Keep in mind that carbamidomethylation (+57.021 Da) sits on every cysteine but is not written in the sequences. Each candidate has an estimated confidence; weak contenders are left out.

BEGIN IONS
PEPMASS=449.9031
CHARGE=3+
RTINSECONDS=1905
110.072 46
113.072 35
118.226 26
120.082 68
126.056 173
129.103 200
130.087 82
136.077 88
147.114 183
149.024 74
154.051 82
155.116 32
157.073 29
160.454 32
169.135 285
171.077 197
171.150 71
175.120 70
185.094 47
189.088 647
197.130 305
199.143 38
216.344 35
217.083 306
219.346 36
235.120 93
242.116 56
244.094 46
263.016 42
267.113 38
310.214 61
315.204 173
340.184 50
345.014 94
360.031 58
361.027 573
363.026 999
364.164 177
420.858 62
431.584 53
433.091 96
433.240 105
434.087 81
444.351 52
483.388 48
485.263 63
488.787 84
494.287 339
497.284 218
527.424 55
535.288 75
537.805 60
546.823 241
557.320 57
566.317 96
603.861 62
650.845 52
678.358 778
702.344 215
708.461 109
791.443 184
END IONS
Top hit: SEGSPVLPHEPAK, very high
PTMs: none; Chemical formula: C59H94N16O20; Calculated mass: 1346.6830 Da; Precursor error: +3.3 ppm; Bonds covered: 7 of 12; Measured neutral mass: 1346.687 Da; Order not shown by the fragments: S1-E2, P5-V6, P8-E10, P11-A12
Ion assignments: 110.072 = immonium H | 129.103 = y1-H2O+ | 130.087 = y1-NH3+ | 147.114 = y1+ | 189.088 = a2+ | 217.083 = b2+ | 242.116 = int GSP | 310.214 = int PVL | 315.204 = y3+ | 364.164 = int PHE | 494.287 = y9++ | 537.805 = y10++ | 566.317 = y11++ | 678.358 = y6+ | 791.443 = y7+

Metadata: The biological source of the sample is Homo sapiens. Enzyme used for proteolysis: trypsin. Fragmentation method: HCD.